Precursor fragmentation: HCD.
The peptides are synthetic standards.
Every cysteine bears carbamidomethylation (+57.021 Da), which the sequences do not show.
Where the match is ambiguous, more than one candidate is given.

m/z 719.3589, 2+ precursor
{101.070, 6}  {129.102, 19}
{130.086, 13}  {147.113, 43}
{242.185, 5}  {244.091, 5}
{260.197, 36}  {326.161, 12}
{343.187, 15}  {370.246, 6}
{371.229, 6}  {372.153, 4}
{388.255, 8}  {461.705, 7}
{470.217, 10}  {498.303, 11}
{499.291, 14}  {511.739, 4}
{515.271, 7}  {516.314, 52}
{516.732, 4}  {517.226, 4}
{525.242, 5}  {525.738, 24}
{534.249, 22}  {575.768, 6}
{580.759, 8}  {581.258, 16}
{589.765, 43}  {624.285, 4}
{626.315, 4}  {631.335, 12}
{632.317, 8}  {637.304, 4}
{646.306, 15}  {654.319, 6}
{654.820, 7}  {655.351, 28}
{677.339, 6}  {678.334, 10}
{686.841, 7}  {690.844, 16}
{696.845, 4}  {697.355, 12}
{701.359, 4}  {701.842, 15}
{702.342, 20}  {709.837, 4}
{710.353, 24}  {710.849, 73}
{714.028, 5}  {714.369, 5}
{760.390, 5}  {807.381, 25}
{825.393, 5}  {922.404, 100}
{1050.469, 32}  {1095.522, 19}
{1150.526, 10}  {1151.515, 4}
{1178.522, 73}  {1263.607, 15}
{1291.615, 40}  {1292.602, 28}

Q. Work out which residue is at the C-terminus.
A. K = lysine.

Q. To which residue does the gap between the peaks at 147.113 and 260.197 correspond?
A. The peaks are 113.084 apart, matching leucine or isoleucine (L/I) with residue mass 113.084.

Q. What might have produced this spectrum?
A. WRATYEDQQIK
Confidence in the match: confident

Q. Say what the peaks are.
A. imm(Q) = 101.070, y1-H2O+ = 129.102, y1-NH3+ = 130.086, y1+ = 147.113, y2-H2O+ = 242.185, internal DQ = 244.091, y2+ = 260.197, b2-NH3+ = 326.161, b2+ = 343.187, y3-H2O+ = 370.246, y3-NH3+ = 371.229, internal DQQ = 372.153, y3+ = 388.255, b7++ = 461.705, y4-H2O+ = 498.303, y4-NH3+ = 499.291, b4+ = 515.271, y4+ = 516.314, b8-H2O++ = 516.732, b8-NH3++ = 517.226, b8++ = 525.738, b9-H2O++ = 580.759, b9-NH3++ = 581.258, b9++ = 589.765, y10++ = 626.315, y5+ = 631.335, b10-H2O++ = 637.304, b10++ = 646.306, b5+ = 678.334, precursor-H2O++ = 710.353, precursor-NH3++ = 710.849, y6+ = 760.390, b6+ = 807.381, b7+ = 922.404, b8+ = 1050.469, y9+ = 1095.522, a9+ = 1150.526, b9+ = 1178.522, a10+ = 1263.607, b10+ = 1291.615

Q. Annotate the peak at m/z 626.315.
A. The peak at m/z 626.315 comes from y10++, that is, the last 10 residues (RATYEDQQIK), charge 2+.